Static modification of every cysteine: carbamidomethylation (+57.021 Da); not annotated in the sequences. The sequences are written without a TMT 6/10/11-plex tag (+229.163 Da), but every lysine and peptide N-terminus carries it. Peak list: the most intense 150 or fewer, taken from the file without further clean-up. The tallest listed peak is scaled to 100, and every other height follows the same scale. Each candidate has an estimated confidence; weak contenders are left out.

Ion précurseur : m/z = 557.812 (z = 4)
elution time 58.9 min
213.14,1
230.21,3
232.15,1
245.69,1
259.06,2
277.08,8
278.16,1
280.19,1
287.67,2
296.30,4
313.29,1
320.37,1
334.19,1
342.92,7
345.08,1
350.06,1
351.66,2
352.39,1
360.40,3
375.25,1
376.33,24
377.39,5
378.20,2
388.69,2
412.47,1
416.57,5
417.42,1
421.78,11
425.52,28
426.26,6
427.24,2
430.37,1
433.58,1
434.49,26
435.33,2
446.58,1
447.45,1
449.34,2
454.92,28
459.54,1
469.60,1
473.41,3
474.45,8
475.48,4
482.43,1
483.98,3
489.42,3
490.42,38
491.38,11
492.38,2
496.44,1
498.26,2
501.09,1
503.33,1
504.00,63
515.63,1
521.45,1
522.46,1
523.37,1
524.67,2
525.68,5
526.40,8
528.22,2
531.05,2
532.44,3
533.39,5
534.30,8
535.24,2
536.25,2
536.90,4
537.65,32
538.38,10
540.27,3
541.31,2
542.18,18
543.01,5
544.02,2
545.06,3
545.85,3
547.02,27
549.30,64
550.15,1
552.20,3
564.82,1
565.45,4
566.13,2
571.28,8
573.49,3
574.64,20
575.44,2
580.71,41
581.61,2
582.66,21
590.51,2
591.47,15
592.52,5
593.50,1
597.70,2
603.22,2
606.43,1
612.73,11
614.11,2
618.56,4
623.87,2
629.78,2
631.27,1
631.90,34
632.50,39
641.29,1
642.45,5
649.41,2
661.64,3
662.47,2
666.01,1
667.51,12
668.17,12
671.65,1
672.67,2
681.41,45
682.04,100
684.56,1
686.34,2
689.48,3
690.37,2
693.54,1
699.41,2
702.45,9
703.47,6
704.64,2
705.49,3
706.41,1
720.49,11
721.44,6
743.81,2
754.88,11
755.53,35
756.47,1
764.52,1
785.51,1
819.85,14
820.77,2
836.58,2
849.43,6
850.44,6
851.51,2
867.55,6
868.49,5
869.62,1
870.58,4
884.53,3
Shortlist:
1. KTETMNVVM(+15.99)ETNK (prob. 0.98)
Modifications: oxidation on M9
Formula: C86[13C]12H169N20[15N]3O30S2
Cleavages seen: 7 of 12
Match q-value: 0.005
From protein: Nucleoprotein TPR (TPR, P12270)
Species: Homo sapiens
Order taken from the database: K1-N6
Fragment ions: b8²⁺ = 681.41, y2 = 490.42, b7²⁺ = 631.90, y5²⁺ = 434.49, y1 = 376.33, b6²⁺ = 582.66, y3 = 591.47, b10²⁺ = 819.85, y4 = 720.49, y2 13C = 491.38, b9²⁺ = 754.88, y4-H2O = 702.45, y5 = 867.55, y4 13C = 721.44, y1 13C = 377.39, y3 13C = 592.52

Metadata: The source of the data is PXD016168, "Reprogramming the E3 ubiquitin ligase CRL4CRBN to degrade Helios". organism=Homo sapiens. Conditions of this sample: run type: fraction series; strain: Jurkat; material: cells; health: T-cell acute lymphoblastic leukemia cell line; time: 4 hours; tmt channels: vehicle (DMSO) x3, ALV1 1 µM, ALV2 1 µM; fraction: 19. The enzyme used for digestion was trypsin. Instrument used: Orbitrap Fusion Lumos. Fragmentation used: CID. MS2 resolution: low (0.5 m/z tolerance).